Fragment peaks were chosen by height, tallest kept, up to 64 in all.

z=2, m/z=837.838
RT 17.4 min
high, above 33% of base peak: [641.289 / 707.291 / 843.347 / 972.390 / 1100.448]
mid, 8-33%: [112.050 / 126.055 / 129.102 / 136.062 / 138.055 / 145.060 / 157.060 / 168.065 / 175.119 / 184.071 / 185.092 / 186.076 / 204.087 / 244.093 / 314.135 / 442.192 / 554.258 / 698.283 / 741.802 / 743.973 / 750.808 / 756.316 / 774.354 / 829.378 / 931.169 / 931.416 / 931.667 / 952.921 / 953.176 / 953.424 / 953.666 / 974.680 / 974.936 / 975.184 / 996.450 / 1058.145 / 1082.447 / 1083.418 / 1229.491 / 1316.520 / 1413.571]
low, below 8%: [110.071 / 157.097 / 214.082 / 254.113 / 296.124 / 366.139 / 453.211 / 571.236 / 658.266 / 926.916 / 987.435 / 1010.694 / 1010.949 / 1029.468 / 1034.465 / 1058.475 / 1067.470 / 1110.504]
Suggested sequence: SSSPSEQESN(deam)STYDR (confidence 99%)
Formula: C65H99N19O33
Monoisotopic mass: 1673.6653 Da
From protein: Discoidin domain-containing receptor 2 (Ddr2, Q62371)
Residues: 459-473
Protein's organism: Mus musculus
Measured neutral mass: 1673.661 Da
Order taken from the database: Y13-D14
Identified fragments:
b(2)-H2O: 157.06
SP-CO internal: 157.10
y(1): 175.12
SP internal: 185.09
b(3)-H2O: 244.09
PSE-H2O internal: 296.12
PSE internal: 314.14
PSEQ internal: 442.19
y(3): 453.21
y(4): 554.26
PSEQE internal: 571.24
y(5): 641.29
PSEQES internal: 658.27
y(12)-H2O++: 698.28
y(12)++: 707.29
y(13)-H2O++: 741.80
y(13)++: 750.81
y(6): 756.32
y(7): 843.35
y(8): 972.39
y(9)-H2O: 1082.45
y(9)-NH3: 1083.42
y(9): 1100.45
y(10): 1229.49
y(11): 1316.52
y(12): 1413.57

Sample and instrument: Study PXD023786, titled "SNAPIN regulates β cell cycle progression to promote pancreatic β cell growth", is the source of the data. Source species: Mus musculus. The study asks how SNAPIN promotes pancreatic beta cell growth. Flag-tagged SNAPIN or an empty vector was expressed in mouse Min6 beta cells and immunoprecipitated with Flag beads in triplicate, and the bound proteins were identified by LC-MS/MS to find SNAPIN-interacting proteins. The proteins had been digested by trypsin. MS2 spectra: HCD, acquired on Orbitrap Fusion Lumos.